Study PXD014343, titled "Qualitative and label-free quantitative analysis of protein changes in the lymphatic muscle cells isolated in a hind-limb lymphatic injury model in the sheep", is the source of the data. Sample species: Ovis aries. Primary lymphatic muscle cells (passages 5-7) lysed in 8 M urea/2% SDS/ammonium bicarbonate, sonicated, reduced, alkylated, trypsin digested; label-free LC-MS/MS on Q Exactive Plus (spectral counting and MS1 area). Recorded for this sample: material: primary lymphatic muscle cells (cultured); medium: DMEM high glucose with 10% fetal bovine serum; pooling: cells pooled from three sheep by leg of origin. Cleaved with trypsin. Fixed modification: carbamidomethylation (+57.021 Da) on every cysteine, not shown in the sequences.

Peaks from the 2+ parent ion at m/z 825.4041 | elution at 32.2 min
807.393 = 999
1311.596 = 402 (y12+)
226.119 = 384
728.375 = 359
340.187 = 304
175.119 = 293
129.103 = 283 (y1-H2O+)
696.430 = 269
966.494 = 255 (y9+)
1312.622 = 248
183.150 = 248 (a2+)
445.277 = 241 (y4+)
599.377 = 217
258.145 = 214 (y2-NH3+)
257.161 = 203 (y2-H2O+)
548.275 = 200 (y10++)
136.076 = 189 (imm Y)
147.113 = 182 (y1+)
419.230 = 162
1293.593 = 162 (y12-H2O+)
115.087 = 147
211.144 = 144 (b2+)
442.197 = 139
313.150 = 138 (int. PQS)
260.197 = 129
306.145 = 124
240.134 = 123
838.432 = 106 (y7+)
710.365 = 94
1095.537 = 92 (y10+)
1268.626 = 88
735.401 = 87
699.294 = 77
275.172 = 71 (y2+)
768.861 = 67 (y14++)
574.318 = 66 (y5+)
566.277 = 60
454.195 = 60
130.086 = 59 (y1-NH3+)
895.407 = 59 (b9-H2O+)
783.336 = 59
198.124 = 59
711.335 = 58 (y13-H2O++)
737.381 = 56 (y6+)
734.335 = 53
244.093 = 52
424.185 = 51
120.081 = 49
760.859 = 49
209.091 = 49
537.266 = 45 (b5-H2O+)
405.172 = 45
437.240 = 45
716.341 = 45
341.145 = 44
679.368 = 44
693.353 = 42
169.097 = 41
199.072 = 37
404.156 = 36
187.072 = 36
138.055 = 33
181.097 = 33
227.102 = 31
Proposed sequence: IPQSEEGATYEGIQK [99%]
Mods: none | Formula: C71H112N18O27 | Theoretical neutral mass: 1648.7944 Da | Precursor mass error: -0.5 ppm | Cleavages seen: 11 of 14 | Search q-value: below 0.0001 | Protein: Aldehyde dehydrogenase 1 family member L2 (ALDH1L2, A0AC11BNV5) | Observed mass: 1648.794 Da | Stretches of unproven order: S4-E5, G7-A8, G12-I13